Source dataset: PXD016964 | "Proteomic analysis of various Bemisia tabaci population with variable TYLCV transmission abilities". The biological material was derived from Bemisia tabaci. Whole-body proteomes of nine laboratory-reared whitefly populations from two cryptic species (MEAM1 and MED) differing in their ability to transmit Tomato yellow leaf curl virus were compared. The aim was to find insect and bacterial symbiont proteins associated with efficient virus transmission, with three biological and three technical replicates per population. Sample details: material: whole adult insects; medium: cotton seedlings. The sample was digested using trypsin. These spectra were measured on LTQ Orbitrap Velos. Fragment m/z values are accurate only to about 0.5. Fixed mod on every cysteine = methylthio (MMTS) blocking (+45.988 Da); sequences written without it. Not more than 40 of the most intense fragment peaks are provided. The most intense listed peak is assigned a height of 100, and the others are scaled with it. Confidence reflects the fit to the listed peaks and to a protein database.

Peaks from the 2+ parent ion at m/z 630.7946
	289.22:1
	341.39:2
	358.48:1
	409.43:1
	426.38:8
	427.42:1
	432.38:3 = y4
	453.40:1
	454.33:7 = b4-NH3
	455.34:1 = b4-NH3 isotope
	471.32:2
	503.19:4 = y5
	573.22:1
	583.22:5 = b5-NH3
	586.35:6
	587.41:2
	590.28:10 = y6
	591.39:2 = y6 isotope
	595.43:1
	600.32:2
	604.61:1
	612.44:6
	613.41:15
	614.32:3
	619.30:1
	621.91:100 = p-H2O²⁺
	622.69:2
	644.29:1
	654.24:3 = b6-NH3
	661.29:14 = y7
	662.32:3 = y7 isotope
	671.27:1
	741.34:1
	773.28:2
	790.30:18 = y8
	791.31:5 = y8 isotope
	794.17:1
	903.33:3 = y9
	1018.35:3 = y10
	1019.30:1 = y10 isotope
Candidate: QNDIEASANGNK
Reliability: confident, 99%
Mods: none | Elemental formula: C49H81N17O22 | Calculated monoisotopic mass: 1259.5742 Da | Mass error: +0.3 ppm | Intensity explained: 74% | Cleavages seen: 7 of 11 | Residues the ladder does not order: Q1-N2, N9-K12